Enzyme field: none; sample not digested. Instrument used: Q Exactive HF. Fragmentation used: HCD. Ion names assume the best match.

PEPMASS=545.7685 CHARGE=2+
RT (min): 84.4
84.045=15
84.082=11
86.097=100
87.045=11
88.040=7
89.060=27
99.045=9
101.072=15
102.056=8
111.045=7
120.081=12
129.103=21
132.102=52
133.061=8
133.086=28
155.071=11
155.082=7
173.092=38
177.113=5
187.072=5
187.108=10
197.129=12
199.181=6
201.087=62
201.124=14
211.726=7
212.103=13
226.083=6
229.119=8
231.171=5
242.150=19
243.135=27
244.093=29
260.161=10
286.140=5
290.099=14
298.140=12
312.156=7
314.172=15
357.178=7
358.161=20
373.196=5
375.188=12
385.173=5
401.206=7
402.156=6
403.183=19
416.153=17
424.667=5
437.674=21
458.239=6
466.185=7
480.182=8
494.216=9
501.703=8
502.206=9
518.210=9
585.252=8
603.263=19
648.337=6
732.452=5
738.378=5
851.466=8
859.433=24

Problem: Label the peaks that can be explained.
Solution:
86.097  imm(L/I)
201.087  b2
132.102  y1
173.092  a2
244.093  int(DQ)
243.135  y2-NH3
358.161  y3-NH3
242.150  y2-H2O
403.183  int(ISSD)
603.263  b6
84.045  imm(E-H2O)
314.172  b3
101.072  imm(Q)
201.124  int(IS)
290.099  int(SSD)
375.188  y3
260.161  y2
585.252  b6-H2O
102.056  imm(E)
229.119  int(DI)
88.040  imm(D)
401.206  b4
357.178  y3-H2O

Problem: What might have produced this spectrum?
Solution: AEISSDIDQL [confident]